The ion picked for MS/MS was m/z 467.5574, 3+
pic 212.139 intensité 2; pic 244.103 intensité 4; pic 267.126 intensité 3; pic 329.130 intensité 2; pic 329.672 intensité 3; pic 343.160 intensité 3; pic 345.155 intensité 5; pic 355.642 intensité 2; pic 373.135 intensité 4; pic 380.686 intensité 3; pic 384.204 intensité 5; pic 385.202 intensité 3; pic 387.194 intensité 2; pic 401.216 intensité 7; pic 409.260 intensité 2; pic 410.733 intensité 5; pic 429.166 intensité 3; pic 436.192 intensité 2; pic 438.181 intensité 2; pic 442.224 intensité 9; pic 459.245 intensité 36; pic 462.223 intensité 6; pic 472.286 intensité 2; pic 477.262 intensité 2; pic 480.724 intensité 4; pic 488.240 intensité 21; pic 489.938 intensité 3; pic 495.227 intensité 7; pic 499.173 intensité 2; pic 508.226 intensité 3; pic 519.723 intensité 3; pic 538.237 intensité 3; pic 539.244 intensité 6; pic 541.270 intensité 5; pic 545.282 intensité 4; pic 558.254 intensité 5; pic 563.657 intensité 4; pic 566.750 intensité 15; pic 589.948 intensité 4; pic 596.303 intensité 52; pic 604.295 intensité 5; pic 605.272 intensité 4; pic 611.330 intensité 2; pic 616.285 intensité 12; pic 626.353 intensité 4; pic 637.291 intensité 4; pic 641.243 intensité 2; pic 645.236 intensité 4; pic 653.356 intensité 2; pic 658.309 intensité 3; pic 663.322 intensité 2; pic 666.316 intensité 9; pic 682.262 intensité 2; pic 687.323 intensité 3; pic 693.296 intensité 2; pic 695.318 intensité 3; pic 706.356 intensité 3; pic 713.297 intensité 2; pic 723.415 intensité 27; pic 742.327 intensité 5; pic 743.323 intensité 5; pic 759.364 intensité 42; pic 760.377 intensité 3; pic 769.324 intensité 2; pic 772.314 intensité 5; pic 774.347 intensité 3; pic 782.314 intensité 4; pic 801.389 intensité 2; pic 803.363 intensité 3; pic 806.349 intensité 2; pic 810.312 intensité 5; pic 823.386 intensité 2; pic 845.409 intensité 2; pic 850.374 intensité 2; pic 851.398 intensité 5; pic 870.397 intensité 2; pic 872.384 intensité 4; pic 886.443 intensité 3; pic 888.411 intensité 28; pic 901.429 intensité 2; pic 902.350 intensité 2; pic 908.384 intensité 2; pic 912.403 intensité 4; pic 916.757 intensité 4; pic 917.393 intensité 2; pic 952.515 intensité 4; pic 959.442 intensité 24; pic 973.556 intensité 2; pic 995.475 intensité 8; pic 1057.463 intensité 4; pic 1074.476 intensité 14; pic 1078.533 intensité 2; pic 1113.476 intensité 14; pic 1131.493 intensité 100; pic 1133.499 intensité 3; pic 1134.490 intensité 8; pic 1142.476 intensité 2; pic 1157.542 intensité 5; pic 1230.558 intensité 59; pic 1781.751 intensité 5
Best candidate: AVVGDAQ[Deamidated]YHHFR
Match confidence: 99%
Modified residues: deamidation on Q7
Molecular formula: C63H89N19O18
Theoretical neutral mass: 1399.6633 Da
Intensity explained: 52%
Cleavages seen: 8 of 11
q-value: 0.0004
Fragment matches:
ion	m/z
int(VGDA)	343.160
int(GDAQ[Deamidated])	373.135
y6-NH3(2+)	436.192
b5	442.224
y3	459.245
y4	596.303
b11-NH3(2+)	605.272
y5	759.364
y6	888.411
y7	959.442
y8	1074.476
y9-H2O	1113.476
y9	1131.493
y10	1230.558

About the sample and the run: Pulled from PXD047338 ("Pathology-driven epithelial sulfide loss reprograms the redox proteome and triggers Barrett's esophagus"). This sample is of Homo sapiens origin. Sample details: material: esophageal biopsy. Enzyme: trypsin. The mass spectrometer used for acquisition was timsTOF Pro 2.